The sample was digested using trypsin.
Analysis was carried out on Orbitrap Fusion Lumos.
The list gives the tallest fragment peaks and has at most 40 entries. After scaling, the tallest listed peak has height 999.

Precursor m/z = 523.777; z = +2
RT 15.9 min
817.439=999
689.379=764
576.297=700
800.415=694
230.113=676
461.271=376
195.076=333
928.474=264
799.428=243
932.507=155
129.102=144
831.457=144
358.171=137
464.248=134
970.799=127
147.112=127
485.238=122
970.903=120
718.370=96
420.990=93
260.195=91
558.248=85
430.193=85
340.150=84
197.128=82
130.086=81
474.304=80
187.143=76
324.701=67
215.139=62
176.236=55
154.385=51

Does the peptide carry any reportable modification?
No reportable modification.

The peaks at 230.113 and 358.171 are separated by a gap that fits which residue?
Measured gap 128.058 versus residue mass 128.059: a match to glutamine (Q).

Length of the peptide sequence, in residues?
It contains 9 residues.

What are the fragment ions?
147.112 = y1+ | 260.195 = y2+ | 461.271 = y4+ | 576.297 = y5+ | 689.379 = y6+ | 817.439 = y7+ | 230.113 = b2+ | 358.171 = b3+ | 129.102 = y1-H2O+ | 130.086 = y1-NH3+ | 799.428 = y7-H2O+ | 800.415 = y7-NH3+ | 928.474 = y8-NH3+ | 464.248 = y8-H2O++ | 430.193 = internal IDSN

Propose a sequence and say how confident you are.
TQQIDSNIK
Est. probability: 99%

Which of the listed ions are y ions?
y1, y2, y4, y5, y6 and y7.